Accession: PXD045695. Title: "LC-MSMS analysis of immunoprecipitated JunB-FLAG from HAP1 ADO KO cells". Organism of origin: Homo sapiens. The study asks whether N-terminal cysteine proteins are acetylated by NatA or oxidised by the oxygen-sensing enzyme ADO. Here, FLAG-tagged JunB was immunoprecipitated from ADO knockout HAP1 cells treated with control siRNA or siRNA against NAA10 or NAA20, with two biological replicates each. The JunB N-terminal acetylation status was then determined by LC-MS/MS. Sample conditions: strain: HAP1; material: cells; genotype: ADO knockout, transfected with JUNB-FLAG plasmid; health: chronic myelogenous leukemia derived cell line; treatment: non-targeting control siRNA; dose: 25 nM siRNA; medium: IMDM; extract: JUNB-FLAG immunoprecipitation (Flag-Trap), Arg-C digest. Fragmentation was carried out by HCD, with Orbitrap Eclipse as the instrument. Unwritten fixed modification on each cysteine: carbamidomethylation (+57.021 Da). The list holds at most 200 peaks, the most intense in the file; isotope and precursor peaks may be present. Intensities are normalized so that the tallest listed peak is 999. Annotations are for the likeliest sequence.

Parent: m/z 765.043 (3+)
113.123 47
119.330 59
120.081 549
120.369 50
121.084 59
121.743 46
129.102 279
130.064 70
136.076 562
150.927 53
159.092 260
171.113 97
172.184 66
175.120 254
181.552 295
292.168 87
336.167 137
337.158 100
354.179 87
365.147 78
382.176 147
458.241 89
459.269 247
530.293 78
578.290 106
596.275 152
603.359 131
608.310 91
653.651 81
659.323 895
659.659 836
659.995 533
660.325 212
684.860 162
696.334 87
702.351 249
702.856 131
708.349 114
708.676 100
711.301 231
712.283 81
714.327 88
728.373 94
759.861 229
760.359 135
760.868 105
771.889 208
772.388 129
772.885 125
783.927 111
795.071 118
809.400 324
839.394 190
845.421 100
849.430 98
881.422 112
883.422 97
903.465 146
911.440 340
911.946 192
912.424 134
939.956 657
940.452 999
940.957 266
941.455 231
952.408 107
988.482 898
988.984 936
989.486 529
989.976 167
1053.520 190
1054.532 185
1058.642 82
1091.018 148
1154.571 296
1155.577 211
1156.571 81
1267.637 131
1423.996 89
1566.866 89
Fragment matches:
y1 175.120
y4 459.269
y8 903.465
y12 2+ 702.351
y13 2+ 759.861
y14 2+ 809.400
y16 2+ 911.440
y17 2+ 939.956
y18 2+ 988.482
y18 3+ 659.323
y19 3+ 708.349
b2 171.113
int(PGGFV) 458.241
Imm-F 120.081
Imm-F M+1 121.084
y18 3+ M+1 659.659
y18 3+ M+2 659.995
y18 3+ M+3 660.325
y12 2+ M+1 702.856
y13 2+ M+1 760.359
y16 2+ M+1 911.946
y17 2+ M+1 940.452
y17 2+ M+2 940.957
y17 2+ M+3 941.455
y18 2+ M+1 988.984
y18 2+ M+2 989.486
Peptide: LGFPGGFVDTQDRSLEDGLNR
Confidence: almost certain, 99%
Also possible: none found
Modified residues: none; Calculated monoisotopic mass: 2292.1135 Da; Share of listed intensity explained: 58%; Species: Homo sapiens